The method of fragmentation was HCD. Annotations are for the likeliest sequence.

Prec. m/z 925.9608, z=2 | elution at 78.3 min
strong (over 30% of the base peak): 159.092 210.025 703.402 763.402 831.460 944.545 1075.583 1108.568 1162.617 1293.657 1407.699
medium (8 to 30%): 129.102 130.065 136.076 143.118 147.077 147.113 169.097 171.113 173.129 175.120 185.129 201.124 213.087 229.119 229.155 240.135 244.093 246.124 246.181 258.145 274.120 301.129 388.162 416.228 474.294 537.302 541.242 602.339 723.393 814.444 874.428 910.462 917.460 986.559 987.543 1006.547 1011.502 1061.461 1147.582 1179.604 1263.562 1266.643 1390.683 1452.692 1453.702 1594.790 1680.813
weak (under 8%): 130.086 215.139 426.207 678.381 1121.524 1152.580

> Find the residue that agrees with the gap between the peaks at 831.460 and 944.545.
Between the peaks lies a gap of 113.085, matching leucine or isoleucine (L/I), for which the residue mass is 113.084.

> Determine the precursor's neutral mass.
Neutral mass = 2 × (m/z − 1.00728) = 1849.907 Da.

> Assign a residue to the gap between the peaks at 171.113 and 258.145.
The gap is 87.032, which matches serine (S), residue mass 87.032.

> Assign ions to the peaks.
147.11 = y1 +K | 246.18 = y2 +V | 474.29 = y4 +DL | 703.40 = y6 +TQ | 831.46 = y7 +Q | 944.55 = y8 +L | 1075.58 = y9 +M | 1162.62 = y10 +S | 1293.66 = y11 +M | 1407.70 = y12 +N | 1680.81 = y14 +SW | 171.11 = b2 +VA | 258.15 = b3 +S | 129.10 = y1-18 | 130.09 = y1-17 | 229.16 = y2-17 | 1390.68 = y12-17 | 240.14 = b3-18 | 541.24 = b5-17 | 143.12 = a2 | 201.12 = internal-DL-28 | 229.12 = internal-DL | 244.09 = internal-QD | 246.12 = internal-SW-28 | 274.12 = internal-SW | 301.13 = internal-WN | 388.16 = internal-SWN | 159.09 = immonium W

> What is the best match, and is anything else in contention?
VASWNMSMLQTQDLVK, probability 99%

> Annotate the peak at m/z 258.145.
Assignment for m/z 258.145: b3, i.e. the first 3 residues (VAS), charge 1+.

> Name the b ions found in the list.
b2 and b3.